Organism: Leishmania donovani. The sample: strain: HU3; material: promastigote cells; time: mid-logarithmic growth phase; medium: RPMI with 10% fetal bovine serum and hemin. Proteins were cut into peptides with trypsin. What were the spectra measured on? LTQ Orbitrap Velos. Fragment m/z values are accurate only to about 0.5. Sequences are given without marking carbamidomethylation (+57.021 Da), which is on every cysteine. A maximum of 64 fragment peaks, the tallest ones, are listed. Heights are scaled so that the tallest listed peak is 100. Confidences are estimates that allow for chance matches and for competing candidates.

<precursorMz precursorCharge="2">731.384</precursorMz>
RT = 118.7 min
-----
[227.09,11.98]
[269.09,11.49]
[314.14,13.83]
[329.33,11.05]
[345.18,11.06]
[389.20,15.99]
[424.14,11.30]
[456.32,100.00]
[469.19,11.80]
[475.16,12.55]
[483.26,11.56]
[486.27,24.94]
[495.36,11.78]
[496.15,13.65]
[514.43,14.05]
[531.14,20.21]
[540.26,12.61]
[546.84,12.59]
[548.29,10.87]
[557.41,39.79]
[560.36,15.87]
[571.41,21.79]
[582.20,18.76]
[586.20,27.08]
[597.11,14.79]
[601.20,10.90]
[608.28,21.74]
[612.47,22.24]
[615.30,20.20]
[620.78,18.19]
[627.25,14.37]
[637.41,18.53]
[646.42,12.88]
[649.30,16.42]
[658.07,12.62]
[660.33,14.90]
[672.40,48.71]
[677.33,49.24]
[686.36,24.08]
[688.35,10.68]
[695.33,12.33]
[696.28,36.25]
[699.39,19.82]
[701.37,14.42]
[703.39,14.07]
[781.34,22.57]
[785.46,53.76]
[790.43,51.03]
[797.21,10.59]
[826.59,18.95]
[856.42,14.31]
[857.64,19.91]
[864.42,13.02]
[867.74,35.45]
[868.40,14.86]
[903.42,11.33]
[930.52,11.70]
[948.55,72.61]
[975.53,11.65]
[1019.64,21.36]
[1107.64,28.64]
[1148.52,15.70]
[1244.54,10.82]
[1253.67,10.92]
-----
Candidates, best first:
  AVE(+14.02)EAYIDPEIAK - probable, 85%
PTMs: methylation on E3 | Elemental formula: C66H104N14O23 | Calculated monoisotopic mass: 1460.7399 Da | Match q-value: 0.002 | Source protein: Stress-induced protein 1 (CGC20_22930, Q4JHN0) | Residues: 347-359 | Taxon: Leishmania donovani | Measured neutral mass: 1460.753 Da | Order not fixed by the main ion series: P9-I11, A12-K13
Peak assignments: 557.41 y5 | 672.40 y6 | 785.46 y7 | 948.55 y8 | 1019.64 y9 | 1148.52 y10 | 646.42 y11^2+ | 696.28 y12^2+ | 314.14 b3 | 514.43 b5 | 677.33 b6 | 790.43 b7 | 1244.54 b11 | 930.52 y8-H2O | 486.27 a5